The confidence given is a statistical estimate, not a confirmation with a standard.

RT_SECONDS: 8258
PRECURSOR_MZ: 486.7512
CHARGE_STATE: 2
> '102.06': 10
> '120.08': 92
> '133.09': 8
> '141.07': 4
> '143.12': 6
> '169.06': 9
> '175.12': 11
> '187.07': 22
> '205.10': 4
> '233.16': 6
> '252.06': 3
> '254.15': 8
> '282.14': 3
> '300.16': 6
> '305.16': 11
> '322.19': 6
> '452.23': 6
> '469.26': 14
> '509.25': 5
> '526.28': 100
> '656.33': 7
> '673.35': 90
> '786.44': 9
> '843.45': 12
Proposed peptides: {"EGLFGFFR": "99%"}
Formula: C48H65N11O11
Mass error: +1.4 ppm
Share of listed intensity explained: 92%
Backbone bonds with an ion: 7 of 7
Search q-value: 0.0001
Organism: Saccharomyces cerevisiae
Order taken from the database: none
Fragment ions:
175.12  y1
322.19  y2
469.26  y3
526.28  y4
673.35  y5
786.44  y6
843.45  y7
187.07  b2
300.16  b3
305.16  y2-NH3
452.23  y3-NH3
509.25  y4-NH3
656.33  y5-NH3
169.06  b2-H2O
282.14  b3-H2O
102.06  a1
205.10  int. FG
120.08  imm F

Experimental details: Origin (species): Saccharomyces cerevisiae. Sample conditions: material: mitochondria. The protein sample was treated with trypsin for digestion. The instrument used was Orbitrap Exploris 480.